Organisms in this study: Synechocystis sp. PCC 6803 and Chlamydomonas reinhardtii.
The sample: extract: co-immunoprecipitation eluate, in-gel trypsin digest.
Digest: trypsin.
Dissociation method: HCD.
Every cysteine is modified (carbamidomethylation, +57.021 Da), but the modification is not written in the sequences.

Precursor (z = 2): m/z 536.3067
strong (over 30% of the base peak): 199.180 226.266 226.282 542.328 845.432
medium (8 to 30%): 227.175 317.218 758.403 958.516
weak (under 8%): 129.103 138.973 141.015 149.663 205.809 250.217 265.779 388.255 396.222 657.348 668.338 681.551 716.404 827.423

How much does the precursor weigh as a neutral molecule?
1070.599 Da [(m/z − 1.00728) × 2].

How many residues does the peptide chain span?
Its length is 11 residues.

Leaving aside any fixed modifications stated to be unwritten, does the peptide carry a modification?
The answer is no.

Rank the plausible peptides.
ILSTDPGAGLK
Confidence: 99%
Also possible: nothing close

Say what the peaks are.
y6 at 542.328; a2 at 199.180; y9 at 845.432; b2 at 227.175; y10 at 958.516; y8 at 758.403; y3 at 317.218; y4 at 388.255; internal PGAGL at 396.222; y1-H2O at 129.103; y9-H2O at 827.423; y7 at 657.348